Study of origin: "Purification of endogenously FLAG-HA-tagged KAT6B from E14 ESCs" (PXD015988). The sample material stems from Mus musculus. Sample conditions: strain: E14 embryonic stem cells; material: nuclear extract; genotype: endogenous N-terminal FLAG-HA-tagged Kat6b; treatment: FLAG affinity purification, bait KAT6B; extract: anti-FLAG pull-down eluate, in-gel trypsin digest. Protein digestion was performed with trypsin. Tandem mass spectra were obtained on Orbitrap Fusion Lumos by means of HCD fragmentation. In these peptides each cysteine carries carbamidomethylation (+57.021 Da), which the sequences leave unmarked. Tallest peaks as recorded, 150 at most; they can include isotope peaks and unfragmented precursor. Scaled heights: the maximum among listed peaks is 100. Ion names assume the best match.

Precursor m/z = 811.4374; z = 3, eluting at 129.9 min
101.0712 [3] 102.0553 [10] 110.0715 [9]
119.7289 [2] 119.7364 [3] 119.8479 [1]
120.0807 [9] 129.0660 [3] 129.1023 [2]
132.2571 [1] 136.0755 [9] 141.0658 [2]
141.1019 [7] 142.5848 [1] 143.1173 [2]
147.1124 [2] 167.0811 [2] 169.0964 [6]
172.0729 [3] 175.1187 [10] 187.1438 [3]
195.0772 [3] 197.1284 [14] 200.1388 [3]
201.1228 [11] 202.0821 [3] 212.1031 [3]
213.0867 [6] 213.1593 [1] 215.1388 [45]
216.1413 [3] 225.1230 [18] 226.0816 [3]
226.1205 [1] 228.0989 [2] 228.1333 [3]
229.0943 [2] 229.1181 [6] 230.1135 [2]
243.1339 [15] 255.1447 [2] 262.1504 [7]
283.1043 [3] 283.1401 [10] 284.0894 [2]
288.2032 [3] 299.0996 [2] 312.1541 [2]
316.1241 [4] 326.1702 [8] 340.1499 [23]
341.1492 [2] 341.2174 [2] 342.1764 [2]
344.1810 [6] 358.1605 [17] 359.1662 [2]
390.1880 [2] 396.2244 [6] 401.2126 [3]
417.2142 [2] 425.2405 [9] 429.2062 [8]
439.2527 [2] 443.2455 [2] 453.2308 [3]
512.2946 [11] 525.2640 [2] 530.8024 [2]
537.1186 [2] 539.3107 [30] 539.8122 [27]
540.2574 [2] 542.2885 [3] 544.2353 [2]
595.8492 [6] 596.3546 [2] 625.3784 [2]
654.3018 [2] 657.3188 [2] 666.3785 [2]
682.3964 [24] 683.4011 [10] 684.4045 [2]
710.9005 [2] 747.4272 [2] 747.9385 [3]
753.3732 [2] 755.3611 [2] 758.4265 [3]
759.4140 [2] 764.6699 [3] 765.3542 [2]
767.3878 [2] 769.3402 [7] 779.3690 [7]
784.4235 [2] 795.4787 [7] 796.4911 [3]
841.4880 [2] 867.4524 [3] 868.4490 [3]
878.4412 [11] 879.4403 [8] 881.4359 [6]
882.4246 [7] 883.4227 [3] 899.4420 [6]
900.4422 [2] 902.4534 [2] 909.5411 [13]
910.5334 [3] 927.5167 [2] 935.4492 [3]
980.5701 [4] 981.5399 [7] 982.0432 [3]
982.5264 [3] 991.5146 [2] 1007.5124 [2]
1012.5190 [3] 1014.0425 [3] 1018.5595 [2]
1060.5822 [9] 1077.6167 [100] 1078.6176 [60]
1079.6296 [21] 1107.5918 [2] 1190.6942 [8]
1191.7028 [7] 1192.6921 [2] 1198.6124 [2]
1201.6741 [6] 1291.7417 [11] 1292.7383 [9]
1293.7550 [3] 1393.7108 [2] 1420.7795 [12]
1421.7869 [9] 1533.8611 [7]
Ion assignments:
- y1, 175.1187
- y2, 288.2032
- y4, 512.2946
- y5, 625.3784
- y6, 682.3964
- y7, 795.4787
- y8, 909.5411
- y9, 980.5701
- y10, 1077.6167
- y10(2+), 539.3107
- y11, 1190.6942
- y11(2+), 595.8492
- y12, 1291.7417
- y13, 1420.7795
- y13(2+), 710.9005
- y14, 1533.8611
- y18(2+), 981.5399
- b2, 243.1339
- b3, 358.1605
- b8, 899.4420
- b9, 1012.5190
- y10-NH3, 1060.5822
- y10-NH3(2+), 530.8024
- y14-H2O(2+), 758.4265
- b2-H2O, 225.1230
- b3-H2O, 340.1499
- b4-H2O, 453.2308
- b5-H2O, 540.2574
- b6-H2O, 654.3018
- b7-NH3, 769.3402
- b8-H2O, 881.4359
- b8-NH3, 882.4246
- a1, 102.0553
- a2, 215.1388
- int. PA-CO, 141.1019
- int. PA, 169.0964
- int. NL-CO, 200.1388
- int. LS, 201.1228
- int. SN, 202.0821
- int. NL, 228.1333
- int. NN, 229.0943
- int. LD, 229.1181
- int. PAN, 283.1401
- int. SNN, 316.1241
- int. LET-H2O, 326.1702
- int. NLL, 341.2174
- int. NNL, 342.1764
- int. LET, 344.1810
- int. LPAN, 396.2244
- int. LSNN, 429.2062
- imm(H), 110.0715
- a2 M+1, 216.1413
- b3 M+1, 359.1662
- y10(2+) M+1, 539.8122
- y11(2+) M+1, 596.3546
- y6 M+1, 683.4011
- y6 M+2, 684.4045
- b8-NH3 M+1, 883.4227
- b8 M+1, 900.4422
- y18(2+) M+1, 982.0432
- y10 M+1, 1078.6176
- y10 M+2, 1079.6296
- y11 M+1, 1191.7028
- y12 M+1, 1292.7383
- y13 M+1, 1421.7869
Suggested sequence: ELDLSNNLLETLPANLGLSHLR (prob. 0.90)
Elemental formula: C106H178N30O35; Theoretical neutral mass: 2431.3071 Da; Matched intensity: 75%; Backbone bonds with an ion: 16 of 21; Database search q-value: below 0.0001; Species: Mus musculus; Measured neutral mass: 2431.290 Da; Stretches of unproven order: E1-L2, S5-L8, S19-H20